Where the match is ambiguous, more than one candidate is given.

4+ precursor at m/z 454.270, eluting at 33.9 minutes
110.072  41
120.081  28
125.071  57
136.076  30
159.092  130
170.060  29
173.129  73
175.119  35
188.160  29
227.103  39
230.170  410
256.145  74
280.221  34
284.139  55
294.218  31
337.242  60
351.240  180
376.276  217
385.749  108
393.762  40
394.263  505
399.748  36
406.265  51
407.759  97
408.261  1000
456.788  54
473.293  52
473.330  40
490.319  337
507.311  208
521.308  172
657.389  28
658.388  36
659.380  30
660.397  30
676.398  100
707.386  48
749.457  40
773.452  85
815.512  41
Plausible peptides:
1) (+229.16)-K(+229.16)NNPEPWNK(+229.16) (secure)
PTMs: a TMT 6/10/11-plex tag on the N-terminus, a TMT 6/10/11-plex tag on K1 and a TMT 6/10/11-plex tag on K9
Cleavages seen: 8 of 8
Taxon: Mus musculus
Precursor neutral mass: 1813.051 Da
What each peak is: 159.092 [imm W]; 227.103 [internal-PE]; 230.170 [intact tag]; 256.145 [internal-PW-CO]; 284.139 [internal-PW]; 294.218 [b1(2+)]; 351.240 [b2(2+)]; 376.276 [y1]; 399.748 [b3-NH3(2+)]; 408.261 [b3(2+)]; 456.788 [b4(2+)]; 473.293 [y2-NH3]; 490.319 [y2]; 521.308 [b5(2+)]; 658.388 [y3-H2O]; 676.398 [y3]; 773.452 [y4]; 815.512 [b3]

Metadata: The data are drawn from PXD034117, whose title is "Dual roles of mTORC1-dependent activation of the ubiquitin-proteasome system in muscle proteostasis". Species of origin: Mus musculus. Experimental condition: material: skeletal muscle. Proteolysis: trypsin. Spectrometer: Q Exactive HF.